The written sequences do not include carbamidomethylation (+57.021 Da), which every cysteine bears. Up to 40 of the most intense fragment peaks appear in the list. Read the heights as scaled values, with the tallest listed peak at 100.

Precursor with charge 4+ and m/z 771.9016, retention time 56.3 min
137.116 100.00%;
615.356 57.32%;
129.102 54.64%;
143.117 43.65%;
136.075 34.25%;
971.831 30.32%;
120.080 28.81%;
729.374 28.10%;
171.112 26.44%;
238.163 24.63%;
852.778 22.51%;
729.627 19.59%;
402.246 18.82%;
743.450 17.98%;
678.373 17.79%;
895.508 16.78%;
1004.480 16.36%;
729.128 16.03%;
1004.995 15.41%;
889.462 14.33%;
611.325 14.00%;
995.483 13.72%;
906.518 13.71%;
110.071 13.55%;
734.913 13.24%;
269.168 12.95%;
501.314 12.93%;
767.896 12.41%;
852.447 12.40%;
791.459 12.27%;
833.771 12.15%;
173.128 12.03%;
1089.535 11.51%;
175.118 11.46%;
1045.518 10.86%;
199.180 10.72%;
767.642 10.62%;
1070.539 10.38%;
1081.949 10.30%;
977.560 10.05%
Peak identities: y1 at 175.118 | y4 at 402.246 | y5 at 501.314 | y6 at 615.356 | y7 at 743.450 | y8 at 906.518 | y23³⁺ at 852.447 | y26³⁺ at 971.831 | y26⁴⁺ at 729.128 | b2 at 171.112 | b18²⁺ at 1004.480 | b20²⁺ at 1089.535 | b18-H2O²⁺ at 995.483 | b19-NH3²⁺ at 1045.518 | a2 at 143.117 | immonium H at 110.071 | immonium Y at 136.075 | y26⁴⁺ iso1 at 729.374 | y26⁴⁺ iso2 at 729.627 | y23³⁺ iso1 at 852.778
Top hit: AVTEQGHELSNEERNLLSVAYKNVVGAR as its M+1 isotope (confidence 90%)
Elemental formula: C131H215N41O45
Theoretical neutral mass: 3082.5796 Da
Bond coverage: 9 of 27
Taxon: Homo sapiens
Neutral mass: 3083.577 Da (M+1 peak)

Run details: The sample was taken from Homo sapiens. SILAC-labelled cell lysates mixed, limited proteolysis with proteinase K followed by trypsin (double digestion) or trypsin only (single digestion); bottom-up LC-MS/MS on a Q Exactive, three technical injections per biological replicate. Sample details: material: cell lysate; method: SILAC, Q Exactive; silac pair: MCF-10A vs MCF-7. Protease: trypsin. MS/MS fragmentation: HCD.